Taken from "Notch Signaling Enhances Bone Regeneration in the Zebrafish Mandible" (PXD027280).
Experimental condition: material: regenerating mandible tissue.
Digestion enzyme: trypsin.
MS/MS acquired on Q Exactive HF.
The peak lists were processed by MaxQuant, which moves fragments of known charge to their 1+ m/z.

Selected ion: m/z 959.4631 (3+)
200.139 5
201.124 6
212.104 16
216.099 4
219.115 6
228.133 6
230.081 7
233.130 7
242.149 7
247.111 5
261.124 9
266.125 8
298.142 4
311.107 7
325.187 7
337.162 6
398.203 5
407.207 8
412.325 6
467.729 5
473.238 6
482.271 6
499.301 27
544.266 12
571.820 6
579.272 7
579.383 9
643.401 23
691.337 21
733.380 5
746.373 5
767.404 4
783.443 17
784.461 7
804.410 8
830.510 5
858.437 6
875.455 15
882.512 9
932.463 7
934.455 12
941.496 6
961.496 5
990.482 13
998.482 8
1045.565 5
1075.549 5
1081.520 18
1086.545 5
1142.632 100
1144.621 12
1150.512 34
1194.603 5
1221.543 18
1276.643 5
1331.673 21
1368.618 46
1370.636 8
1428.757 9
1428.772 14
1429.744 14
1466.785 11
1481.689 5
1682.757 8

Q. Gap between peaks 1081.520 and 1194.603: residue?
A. Peak-to-peak difference 113.083; matches leucine or isoleucine (L/I), residue mass 113.084.

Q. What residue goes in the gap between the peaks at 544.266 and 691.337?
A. That is a gap of 147.071, so it matches phenylalanine (F) (residue mass 147.068).

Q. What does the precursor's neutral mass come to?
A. It comes to 2875.367 Da, via (m/z − 1.00728) × 3.

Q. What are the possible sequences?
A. {"GAHAGQGLGNAFLSNIFAC[Carbamidomethyl]DAIFHMTR": "99%"}

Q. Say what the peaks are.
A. 228.13 -> int. GLG; 266.13 -> b3+; 337.16 -> b4+; 407.21 -> y3+; 467.73 -> b11++; 544.27 -> y4+; 691.34 -> y5+; 746.37 -> b16-NH3++; 804.41 -> y6+; 858.44 -> y7-NH3+; 875.46 -> y7+; 934.46 -> b11+; 990.48 -> y8+; 998.48 -> y17-H2O++; 1081.52 -> b12+; 1150.51 -> y9+; 1194.60 -> b13+; 1221.54 -> y10+; 1368.62 -> y11+; 1481.69 -> y12+; 1682.76 -> y14+

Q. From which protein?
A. Obg-like ATPase 1 (ola1, Q7ZU42), residues 99 to 125.